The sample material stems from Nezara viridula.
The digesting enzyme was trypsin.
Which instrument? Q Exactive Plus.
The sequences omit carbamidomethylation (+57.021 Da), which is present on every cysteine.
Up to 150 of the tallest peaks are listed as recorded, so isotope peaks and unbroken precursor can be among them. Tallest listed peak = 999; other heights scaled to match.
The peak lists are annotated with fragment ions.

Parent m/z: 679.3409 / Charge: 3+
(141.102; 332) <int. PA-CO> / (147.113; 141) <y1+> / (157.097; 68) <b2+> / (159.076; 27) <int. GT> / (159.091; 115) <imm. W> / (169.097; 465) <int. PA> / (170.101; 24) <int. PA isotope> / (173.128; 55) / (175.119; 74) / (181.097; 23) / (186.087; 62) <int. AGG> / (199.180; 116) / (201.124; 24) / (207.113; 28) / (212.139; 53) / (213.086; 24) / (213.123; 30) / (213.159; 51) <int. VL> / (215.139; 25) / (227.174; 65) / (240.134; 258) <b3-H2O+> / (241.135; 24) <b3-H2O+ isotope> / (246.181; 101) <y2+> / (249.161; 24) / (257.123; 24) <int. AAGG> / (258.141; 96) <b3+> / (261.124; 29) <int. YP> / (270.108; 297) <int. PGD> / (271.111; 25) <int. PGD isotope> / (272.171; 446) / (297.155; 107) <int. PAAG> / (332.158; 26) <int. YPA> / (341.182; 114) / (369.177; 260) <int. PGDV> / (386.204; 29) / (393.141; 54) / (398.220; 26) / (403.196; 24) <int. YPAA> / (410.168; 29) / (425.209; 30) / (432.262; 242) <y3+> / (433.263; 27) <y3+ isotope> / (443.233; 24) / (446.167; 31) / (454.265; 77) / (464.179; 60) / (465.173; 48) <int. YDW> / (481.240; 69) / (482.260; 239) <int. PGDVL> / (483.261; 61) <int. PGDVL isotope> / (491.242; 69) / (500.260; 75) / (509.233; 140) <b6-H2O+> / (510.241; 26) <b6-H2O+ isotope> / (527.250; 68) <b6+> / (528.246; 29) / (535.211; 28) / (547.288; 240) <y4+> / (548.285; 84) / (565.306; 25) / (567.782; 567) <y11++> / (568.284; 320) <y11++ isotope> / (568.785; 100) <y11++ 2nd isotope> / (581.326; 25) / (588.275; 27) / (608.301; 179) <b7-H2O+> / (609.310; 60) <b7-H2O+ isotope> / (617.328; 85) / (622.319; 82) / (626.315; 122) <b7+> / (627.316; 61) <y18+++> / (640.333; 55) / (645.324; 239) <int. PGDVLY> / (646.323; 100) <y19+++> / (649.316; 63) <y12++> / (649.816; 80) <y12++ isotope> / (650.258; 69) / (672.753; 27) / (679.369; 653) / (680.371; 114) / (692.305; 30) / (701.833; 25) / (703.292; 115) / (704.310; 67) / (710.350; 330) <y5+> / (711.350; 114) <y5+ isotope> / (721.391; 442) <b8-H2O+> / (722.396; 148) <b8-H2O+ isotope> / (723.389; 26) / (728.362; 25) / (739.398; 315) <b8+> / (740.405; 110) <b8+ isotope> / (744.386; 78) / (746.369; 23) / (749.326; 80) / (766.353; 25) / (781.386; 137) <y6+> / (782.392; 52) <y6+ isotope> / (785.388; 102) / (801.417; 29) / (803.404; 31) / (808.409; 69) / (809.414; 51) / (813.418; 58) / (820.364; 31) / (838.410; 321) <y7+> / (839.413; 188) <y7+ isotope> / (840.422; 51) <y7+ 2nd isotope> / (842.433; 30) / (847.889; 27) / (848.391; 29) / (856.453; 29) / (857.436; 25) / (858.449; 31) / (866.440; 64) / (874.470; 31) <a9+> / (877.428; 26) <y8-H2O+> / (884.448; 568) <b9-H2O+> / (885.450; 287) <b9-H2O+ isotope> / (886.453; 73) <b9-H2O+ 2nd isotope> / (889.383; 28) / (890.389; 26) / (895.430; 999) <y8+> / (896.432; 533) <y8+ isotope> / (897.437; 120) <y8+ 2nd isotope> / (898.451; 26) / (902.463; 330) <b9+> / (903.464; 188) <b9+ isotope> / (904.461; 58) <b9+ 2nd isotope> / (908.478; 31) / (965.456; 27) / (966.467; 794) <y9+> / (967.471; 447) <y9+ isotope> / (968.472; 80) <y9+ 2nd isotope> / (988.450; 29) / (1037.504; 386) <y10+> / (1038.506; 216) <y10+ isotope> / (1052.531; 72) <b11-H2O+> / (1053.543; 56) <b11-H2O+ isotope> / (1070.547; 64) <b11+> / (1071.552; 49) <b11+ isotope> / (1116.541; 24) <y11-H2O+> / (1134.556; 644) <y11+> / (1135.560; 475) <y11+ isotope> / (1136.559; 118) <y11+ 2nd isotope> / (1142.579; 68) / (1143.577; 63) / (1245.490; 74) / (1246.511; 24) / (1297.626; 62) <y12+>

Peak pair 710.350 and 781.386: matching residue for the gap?
A residue mass of 71.037, that of alanine (A), matches the observed gap of 71.036.

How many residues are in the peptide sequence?
Length: 20 residues.

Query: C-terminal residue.
It is lysine (K).

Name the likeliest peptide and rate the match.
VGTPGDVLYPAAGGAYDWVK
Probability: 0.99